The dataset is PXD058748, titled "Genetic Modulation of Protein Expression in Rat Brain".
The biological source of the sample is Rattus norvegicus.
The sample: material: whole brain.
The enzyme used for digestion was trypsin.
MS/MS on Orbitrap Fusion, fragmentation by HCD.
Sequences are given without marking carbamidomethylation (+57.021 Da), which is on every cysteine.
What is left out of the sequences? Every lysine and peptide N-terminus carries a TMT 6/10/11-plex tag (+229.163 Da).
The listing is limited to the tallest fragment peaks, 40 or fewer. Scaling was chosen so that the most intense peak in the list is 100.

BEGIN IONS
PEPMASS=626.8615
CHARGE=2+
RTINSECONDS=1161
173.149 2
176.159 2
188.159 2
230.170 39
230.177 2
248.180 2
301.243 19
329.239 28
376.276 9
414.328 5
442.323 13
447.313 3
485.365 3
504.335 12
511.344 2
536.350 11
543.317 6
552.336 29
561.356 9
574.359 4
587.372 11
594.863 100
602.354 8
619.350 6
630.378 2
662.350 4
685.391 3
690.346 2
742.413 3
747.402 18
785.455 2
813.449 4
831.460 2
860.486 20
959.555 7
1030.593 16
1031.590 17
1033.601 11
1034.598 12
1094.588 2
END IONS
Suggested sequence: VICM[+15.9949]GAK (confidence 0.99)
Mods: oxidation on M4
Precursor mass error: -0.0 ppm
Bonds covered: 6 of 6
Neutral mass: 1251.708 Da
Stretches of unproven order: none
Annotated peaks: 230.170 intact tag | 301.243 a1 | 329.239 b1 | 376.276 y1 | 414.328 a2 | 442.323 b2 | 447.313 y2 | 504.335 y3 | 574.359 a3 | 587.372 y4-CH4SO | 594.863 prec-CH4SO²⁺ | 602.354 b3 | 685.391 b4-CH4SO | 742.413 b5-CH4SO | 747.402 y5-CH4SO | 813.449 b6-CH4SO | 860.486 y6-CH4SO